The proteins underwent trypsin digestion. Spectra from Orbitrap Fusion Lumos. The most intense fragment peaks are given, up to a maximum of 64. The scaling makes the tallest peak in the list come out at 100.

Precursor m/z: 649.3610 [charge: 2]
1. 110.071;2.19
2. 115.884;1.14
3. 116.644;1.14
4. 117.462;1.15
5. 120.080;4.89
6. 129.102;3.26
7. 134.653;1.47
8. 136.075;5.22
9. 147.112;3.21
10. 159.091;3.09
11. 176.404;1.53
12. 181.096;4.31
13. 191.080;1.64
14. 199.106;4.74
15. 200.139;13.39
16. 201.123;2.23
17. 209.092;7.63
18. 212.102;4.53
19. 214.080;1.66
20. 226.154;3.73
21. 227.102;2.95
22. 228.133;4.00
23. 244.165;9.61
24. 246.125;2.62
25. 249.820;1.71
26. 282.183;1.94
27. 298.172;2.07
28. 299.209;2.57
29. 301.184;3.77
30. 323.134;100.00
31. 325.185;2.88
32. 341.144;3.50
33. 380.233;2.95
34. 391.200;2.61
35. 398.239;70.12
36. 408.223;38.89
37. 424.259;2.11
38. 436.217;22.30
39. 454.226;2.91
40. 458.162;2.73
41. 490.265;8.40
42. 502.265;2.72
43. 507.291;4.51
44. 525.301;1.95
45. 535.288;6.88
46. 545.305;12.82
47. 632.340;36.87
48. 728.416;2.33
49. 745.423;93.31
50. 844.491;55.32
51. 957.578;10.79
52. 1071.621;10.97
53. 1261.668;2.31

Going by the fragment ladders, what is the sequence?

With m/z 649.3610 and charge 2+, the precursor has a neutral mass of 1296.707 Da.

The y ions, taken from the C-terminus, build up from water plus a proton (19.018):
y1 147.112: +128.094 = K
y2 244.165: +97.053 = P
y3 301.184: +57.019 = G
y4 398.239: +97.055 = P
y5 545.305: +147.066 = F
y6 632.340: +87.035 = S
y7 745.423: +113.083 = L/I
y8 844.491: +99.068 = V
y9 957.578: +113.087 = L/I
y10 1071.621: +114.043 = N
How far from the last y ion to MH+? 226.09 = a gap consistent with E + P

b ions in order from the N-terminus, measured from a proton (1.007):
b2 227.102: +226.095 = a gap consistent with E + P
b3 341.144: +114.042 = N
b4 454.226: +113.082 = L/I

These steps get as far as <gap 226.095>NLVLSFPGPK, leaving the gaps open. L = Leu or Ile.

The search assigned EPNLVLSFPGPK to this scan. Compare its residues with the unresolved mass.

- EP: calculated 226.095, observed 226.095
Its calculated mass is 1296.708 Da, and the precursor gives 1296.707.

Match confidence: very high
Ions assigned:
- 120.080: imm(F)
- 129.102: y1-H2O+
- 147.112: y1+
- 199.106: a2+
- 200.139: int(NL-CO)
- 201.123: int(LS)
- 209.092: b2-H2O+
- 212.102: int(PN)
- 226.154: y2-H2O+
- 227.102: b2+
- 228.133: int(NL)
- 244.165: y2+
- 301.184: y3+
- 323.134: b3-H2O+
- 325.185: int(PNL)
- 341.144: b3+
- 398.239: y4+
- 436.217: b4-H2O+
- 454.226: b4+
- 535.288: b5-H2O+
- 545.305: y5+
- 632.340: y6+
- 745.423: y7+
- 844.491: y8+
- 957.578: y9+
- 1071.621: y10+